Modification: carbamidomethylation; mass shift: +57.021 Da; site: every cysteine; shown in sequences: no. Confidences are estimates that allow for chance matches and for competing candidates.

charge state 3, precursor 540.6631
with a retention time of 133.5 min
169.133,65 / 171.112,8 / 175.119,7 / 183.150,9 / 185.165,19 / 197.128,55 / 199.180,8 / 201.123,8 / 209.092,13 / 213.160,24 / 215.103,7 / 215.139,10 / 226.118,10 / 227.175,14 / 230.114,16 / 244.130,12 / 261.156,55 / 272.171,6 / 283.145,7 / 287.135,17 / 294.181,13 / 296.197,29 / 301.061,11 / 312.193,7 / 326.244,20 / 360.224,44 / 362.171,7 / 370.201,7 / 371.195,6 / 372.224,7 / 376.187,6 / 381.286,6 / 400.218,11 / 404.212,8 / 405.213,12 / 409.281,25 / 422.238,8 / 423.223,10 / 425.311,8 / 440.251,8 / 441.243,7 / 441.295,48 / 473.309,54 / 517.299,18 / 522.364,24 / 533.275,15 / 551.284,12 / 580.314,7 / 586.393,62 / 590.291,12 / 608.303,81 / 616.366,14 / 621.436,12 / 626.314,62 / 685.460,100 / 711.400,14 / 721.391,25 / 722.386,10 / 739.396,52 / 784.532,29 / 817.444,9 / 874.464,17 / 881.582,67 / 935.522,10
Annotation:
y2 +NK 261.16
y3 +V 360.22
y4 +L 473.31
y5 +L 586.39
y6 +V 685.46
y7 +V 784.53
y8 +P 881.58
y8++ 441.30
b6 626.31
b7 +L 739.40
b9 +PV 935.52
y2-NH3 244.13
b2-H2O 209.09
b4-H2O 423.22
b5-H2O 551.28
b6-H2O 608.30
b7-H2O 721.39
a3 312.19
a7 711.40
PV-CO internal 169.13
GL internal 171.11
VL-CO internal 185.17
PV internal 197.13
LL-CO internal 199.18
VL internal 213.16
IT internal 215.14
LL internal 227.18
TQ internal 230.11
TQG internal 287.14
PVV internal 296.20
VLL internal 326.24
ITQG internal 400.22
LPVV internal 409.28
VVLL internal 425.31
PITQ internal 440.25
PVVLL internal 522.36
PVVLLV internal 621.44
Potential peptides:
  EPITQGLPVVLLVNK	0.99
Mods: none
Molecular formula: C75H130N18O21
Theoretical neutral mass: 1618.9658 Da
Precursor mass error: +1.0 ppm
Explained intensity: 82%
Protein match: Carboxyl-terminal protease (prc, O66985)
Position in protein: 271-285
Species: Aquifex aeolicus

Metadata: Sample: Aquifex aeolicus. The sample: strain: VF5; material: cells; medium: SME mineral medium with thiosulfate under H2/CO2; time: late exponential phase; extract: total protein extract (5% SDS), S-Trap digestion. The protease here was trypsin. Fragmentation: HCD; instrument: Q Exactive.